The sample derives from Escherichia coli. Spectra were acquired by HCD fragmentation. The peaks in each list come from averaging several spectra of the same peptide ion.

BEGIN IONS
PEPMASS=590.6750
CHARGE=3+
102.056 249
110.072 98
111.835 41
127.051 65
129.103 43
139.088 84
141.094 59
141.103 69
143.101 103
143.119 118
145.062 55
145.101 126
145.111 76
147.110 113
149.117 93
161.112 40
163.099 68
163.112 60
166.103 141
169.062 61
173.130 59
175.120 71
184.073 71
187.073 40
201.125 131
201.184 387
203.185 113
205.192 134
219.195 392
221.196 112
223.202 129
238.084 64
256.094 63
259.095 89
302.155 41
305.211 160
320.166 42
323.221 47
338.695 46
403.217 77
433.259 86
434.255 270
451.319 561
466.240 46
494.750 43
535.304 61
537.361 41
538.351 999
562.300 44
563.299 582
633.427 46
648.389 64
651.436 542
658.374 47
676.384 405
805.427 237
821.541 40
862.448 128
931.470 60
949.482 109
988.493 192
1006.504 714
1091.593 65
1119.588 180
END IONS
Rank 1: [+304.2054]-EEIEGSGILSK[+304.2054] [99%]
Elemental formula: C63[13C]14H132N18[15N]2O26
Organism: Escherichia coli
Order not fixed by the main ion series: none
Explained peaks:
* 102.056 = imm. E
* 127.051 = int. GS-H2O
* 145.062 = int. GS
* 169.062 = int. EG-H2O
* 173.130 = int. LS-CO
* 187.073 = int. EG
* 201.125 = int. LS
* 305.211 = intact tag
* 434.255 = b1+
* 451.319 = y1+
* 535.304 = a2+
* 538.351 = y2+
* 563.299 = b2+
* 633.427 = y3-H2O+
* 648.389 = a3+
* 651.436 = y3+
* 658.374 = b3-H2O+
* 676.384 = b3+
* 805.427 = b4+
* 821.541 = y5+
* 862.448 = b5+
* 931.470 = b6-H2O+
* 949.482 = b6+
* 988.493 = b7-H2O+
* 1006.504 = b7+
* 1091.593 = a8+
* 1119.588 = b8+